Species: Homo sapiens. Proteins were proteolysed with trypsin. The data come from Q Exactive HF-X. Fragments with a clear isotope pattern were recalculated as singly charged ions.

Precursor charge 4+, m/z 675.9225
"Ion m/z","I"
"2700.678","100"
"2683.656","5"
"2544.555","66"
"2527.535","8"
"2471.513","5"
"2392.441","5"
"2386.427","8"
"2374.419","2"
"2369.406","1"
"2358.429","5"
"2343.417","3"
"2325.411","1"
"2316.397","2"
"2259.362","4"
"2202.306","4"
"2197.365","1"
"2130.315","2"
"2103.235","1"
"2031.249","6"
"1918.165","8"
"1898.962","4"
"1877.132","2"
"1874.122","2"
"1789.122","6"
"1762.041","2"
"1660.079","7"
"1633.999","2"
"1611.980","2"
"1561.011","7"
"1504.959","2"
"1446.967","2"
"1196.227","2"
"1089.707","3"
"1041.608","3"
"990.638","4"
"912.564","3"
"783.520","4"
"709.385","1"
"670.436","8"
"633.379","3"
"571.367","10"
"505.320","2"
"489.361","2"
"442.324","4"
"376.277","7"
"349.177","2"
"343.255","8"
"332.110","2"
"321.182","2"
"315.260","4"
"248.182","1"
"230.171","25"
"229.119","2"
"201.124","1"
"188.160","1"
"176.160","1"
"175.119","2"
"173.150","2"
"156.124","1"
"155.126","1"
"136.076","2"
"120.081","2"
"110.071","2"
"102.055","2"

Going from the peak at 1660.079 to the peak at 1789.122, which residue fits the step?
Observed 129.043, residue mass 129.043, matched to glutamate (E).

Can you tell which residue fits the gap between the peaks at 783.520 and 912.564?
The residue mass of glutamate (E) is 129.043, which matches the gap of 129.044.

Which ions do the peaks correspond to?
376.28 = y1, 505.32 = y2, 633.38 = y3, 990.64 = y4, 1089.71 = y5, 1446.97 = y6, 1561.01 = y7, 1660.08 = y8, 1789.12 = y9, 1918.17 = y10, 2031.25 = y11, 2130.32 = y12, 2259.36 = y13, 2358.43 = y14, 343.26 = b1, 442.32 = b2, 571.37 = b3, 670.44 = b4, 783.52 = b5, 912.56 = b6, 1041.61 = b7, 1611.98 = b10, 2325.41 = b14, 315.26 = a1, 2700.68 = p, 102.06 = immonium E, 230.17 = whole tag

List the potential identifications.
[TMT6plex]-LVEVIEEVNK[TMT6plex]VK[TMT6plex]QEK[TMT6plex]
Chance of being right: 99%

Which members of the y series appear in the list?
y1, y2, y3, y4, y5, y6, y7, y8, y9, y10, y11, y12, y13 and y14.

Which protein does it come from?
Shootin-1 (SHTN1, A0MZ66), residues 172 to 186.

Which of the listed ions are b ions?
b1, b2, b3, b4, b5, b6, b7, b10 and b14.